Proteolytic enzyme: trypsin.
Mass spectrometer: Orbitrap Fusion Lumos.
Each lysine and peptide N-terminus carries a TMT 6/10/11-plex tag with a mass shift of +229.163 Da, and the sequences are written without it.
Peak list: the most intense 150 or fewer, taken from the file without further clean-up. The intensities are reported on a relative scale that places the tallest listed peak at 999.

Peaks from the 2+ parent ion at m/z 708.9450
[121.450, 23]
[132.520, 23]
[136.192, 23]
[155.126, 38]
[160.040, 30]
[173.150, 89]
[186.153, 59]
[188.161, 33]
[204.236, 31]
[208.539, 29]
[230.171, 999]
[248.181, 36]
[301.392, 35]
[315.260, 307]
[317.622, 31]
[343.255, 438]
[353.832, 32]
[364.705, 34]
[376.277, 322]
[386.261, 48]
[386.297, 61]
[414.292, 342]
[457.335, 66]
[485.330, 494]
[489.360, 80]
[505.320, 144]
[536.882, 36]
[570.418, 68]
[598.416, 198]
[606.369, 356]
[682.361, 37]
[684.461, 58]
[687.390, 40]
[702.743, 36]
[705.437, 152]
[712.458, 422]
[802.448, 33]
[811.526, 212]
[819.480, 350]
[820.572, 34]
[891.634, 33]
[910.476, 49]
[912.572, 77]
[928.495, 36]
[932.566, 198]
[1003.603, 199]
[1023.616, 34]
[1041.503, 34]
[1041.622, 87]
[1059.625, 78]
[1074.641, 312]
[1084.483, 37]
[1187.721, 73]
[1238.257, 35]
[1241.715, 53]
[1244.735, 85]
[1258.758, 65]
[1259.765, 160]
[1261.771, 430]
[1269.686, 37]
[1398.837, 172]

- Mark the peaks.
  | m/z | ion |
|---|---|
| 376.277 | y1+ |
| 505.320 | y2+ |
| 606.369 | y3+ |
| 705.437 | y4+ |
| 819.480 | y5+ |
| 932.566 | y6+ |
| 1003.603 | y7+ |
| 1074.641 | y8+ |
| 343.255 | b1+ |
| 414.292 | b2+ |
| 485.330 | b3+ |
| 598.416 | b4+ |
| 712.458 | b5+ |
| 811.526 | b6+ |
| 912.572 | b7+ |
| 1041.622 | b8+ |
| 802.448 | y5-NH3+ |
| 1023.616 | b8-H2O+ |
| 315.260 | a1+ |
| 386.297 | a2+ |
| 457.335 | a3+ |
| 570.418 | a4+ |
| 684.461 | a5+ |
| 230.171 | tag ion |

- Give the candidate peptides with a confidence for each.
  LAALNVTEK, probability 99%

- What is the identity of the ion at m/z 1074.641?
  The annotation at m/z 1074.641 is y8+, which stands for the last 8 residues (AALNVTEK), charge 1+.